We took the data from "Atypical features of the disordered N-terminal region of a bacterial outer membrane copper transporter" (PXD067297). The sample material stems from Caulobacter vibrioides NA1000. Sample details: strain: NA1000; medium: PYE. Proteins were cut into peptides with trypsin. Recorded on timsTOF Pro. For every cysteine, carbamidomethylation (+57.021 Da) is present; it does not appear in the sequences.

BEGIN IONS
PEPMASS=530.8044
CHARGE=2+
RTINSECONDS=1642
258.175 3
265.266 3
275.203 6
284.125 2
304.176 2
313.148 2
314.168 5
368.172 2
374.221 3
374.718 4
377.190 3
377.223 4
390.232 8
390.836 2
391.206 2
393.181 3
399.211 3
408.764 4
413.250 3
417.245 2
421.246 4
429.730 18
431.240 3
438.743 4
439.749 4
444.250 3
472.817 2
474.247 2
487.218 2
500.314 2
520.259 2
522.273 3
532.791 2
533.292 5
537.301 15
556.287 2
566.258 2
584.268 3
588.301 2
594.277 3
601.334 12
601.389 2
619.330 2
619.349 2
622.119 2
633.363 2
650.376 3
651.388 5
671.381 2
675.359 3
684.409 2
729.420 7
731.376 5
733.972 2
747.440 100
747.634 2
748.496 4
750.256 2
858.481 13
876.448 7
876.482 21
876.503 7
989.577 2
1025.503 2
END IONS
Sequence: ALEPLFDKK (0.99)
Modifications: none; Theoretical neutral mass: 1059.5964 Da; Mass error: -2.1 ppm; Share of listed intensity explained: 57%; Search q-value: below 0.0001; Source protein: Molybdenum cofactor biosynthesis protein B (moaB, A0A0H3C3L0); Protein's organism: Caulobacter vibrioides; Measured neutral mass: 1059.594 Da; Residues the ladder does not order: none
Interpreted peaks: y2 +KK (275.20) | y3 +D (390.23) | y4 +F (537.30) | y5 +L (650.38) | y6 +P (747.44) | y6^2 (374.22) | y7 +E (876.48) | y7^2 (438.74) | y8 +L (989.58) | b3 +ALE (314.17) | b6 +PLF (671.38) | y5-NH3 (633.36) | y6-H2O (729.42) | y7-H2O (858.48) | int PLFDK (601.33)